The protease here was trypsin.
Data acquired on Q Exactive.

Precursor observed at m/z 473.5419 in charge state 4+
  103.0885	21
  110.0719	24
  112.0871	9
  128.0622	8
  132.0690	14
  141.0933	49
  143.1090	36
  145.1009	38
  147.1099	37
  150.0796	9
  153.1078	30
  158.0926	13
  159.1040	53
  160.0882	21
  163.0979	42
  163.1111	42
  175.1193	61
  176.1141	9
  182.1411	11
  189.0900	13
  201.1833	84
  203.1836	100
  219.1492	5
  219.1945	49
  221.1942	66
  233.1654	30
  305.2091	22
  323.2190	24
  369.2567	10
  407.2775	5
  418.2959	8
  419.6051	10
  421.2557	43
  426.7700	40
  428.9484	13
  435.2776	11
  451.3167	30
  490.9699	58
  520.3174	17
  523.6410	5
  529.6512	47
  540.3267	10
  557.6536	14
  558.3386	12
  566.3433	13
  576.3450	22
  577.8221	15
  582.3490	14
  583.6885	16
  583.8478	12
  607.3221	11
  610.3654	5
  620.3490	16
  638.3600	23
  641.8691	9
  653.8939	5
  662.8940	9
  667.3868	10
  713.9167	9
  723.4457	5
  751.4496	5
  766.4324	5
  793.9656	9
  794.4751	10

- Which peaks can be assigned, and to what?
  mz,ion
175.1193,y1
490.9699,b5^3+
421.2557,y3
426.7700,b2^2+
305.2091,whole tag
520.3174,y6^2+
577.8221,y7^2+
158.0926,y1-17
428.9484,b3^3+
607.3221,y5
369.2567,b1^2+
112.0871,R-17 immonium

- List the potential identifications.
  [iTRAQ8plex]-K[iTRAQ8plex]DK[iTRAQ8plex]ADFVR (prob. 0.95)

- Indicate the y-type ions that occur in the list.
  y1, y3, y5, y6 and y7.